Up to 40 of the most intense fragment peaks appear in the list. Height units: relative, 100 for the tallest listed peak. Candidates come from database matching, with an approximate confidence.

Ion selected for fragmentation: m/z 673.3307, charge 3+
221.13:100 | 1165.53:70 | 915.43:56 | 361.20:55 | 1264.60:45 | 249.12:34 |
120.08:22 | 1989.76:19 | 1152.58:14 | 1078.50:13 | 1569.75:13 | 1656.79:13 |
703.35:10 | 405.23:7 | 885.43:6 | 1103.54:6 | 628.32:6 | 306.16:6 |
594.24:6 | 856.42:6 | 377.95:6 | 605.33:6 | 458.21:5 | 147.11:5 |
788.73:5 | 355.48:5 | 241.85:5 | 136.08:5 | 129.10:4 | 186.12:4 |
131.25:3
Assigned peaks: 120.08 [imm. F]; 136.08 [imm. Y]; 221.13 [a2]; 249.12 [b2]; 306.16 [int PAH]; 361.20 [y2]; 405.23 [int PAHV]; 458.21 [y7++]; 703.35 [y5]; 885.43 [y15++]; 915.43 [y7]; 1078.50 [y8]; 1103.54 [b10]; 1165.53 [y9]; 1264.60 [y10]; 1569.75 [y13]; 1656.79 [y14]
Proposed peptides: {"TFLSPAHVSYPDQVDWR": "99%"}
Modified residues: none
Precursor mass error: +0.4 ppm
Backbone bonds with an ion: 9 of 16
Source protein: Cathepsin L-like (LOC113506377, A0A7E5WWZ6)
Taxon: Trichoplusia ni
Measured neutral mass: 2016.970 Da
Cleavage: one end was not made by the enzyme

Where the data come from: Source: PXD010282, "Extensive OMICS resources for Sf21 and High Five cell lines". The study covers Spodoptera frugiperda and Trichoplusia ni. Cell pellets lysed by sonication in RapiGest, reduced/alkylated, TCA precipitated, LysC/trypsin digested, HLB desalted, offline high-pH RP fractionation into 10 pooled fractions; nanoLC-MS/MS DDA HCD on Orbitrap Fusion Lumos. Conditions of this sample: strain: High Five; material: cells; extract: tryptic peptides, high pH reversed-phase prefractionated; method: MaxQuant Andromeda peak list, HCD FTMS. Protease used: trypsin. Fragments with a clear isotope pattern were recalculated as singly charged ions.